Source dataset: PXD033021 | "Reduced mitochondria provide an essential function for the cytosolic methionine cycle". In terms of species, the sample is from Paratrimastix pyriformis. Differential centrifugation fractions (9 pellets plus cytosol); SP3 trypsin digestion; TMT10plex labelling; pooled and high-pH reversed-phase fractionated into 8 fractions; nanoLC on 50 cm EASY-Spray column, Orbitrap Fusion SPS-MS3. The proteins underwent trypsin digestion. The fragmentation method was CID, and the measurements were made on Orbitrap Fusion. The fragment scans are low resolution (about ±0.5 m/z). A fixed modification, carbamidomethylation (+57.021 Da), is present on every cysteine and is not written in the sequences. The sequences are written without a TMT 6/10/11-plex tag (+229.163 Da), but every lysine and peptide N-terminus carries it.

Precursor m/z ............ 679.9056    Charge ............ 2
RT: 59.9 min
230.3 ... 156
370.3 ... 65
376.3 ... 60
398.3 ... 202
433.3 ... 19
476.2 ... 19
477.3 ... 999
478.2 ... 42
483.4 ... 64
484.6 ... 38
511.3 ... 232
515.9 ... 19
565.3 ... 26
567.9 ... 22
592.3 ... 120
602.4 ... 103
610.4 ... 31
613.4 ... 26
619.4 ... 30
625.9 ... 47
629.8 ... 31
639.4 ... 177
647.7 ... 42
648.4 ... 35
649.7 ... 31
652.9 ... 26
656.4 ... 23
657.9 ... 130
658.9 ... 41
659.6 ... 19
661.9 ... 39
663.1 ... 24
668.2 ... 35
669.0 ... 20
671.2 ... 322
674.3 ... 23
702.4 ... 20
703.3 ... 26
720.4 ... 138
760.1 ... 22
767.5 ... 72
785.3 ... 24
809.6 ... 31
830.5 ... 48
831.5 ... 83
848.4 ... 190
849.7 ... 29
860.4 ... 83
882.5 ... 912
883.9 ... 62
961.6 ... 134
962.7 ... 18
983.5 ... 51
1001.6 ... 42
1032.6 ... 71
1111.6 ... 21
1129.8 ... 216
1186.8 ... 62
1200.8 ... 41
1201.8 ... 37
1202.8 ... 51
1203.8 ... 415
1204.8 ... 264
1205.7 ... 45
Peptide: PALQQDTK (99%)
Molecular formula: C54[13C]8H105N13[15N]2O18; Calculated mass: 1357.7971 Da; Mass error: -0.3 ppm; Matched intensity: 61%; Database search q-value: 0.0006; Protein match: Eukaryotic translation initiation factor 2 subunit beta (PAPYR_1563, A0ABQ8URW9); Protein positions: 87-94; Protein's organism: Paratrimastix pyriformis; Cleavage: one end was not made by the enzyme; Residues the ladder does not order: none
Marked peaks:
mz,ion
370.3,a2
376.3,y1
398.3,b2
477.3,y2
478.2,y2 isotope
483.4,a3
511.3,b3
592.3,y3
639.4,b4
671.2,prec-H2O++
702.4,y4-H2O
720.4,y4
767.5,b5
830.5,y5-H2O
831.5,y5-NH3
848.4,y5
882.5,b6
961.6,y6
962.7,y6 isotope
983.5,b7
1032.6,y7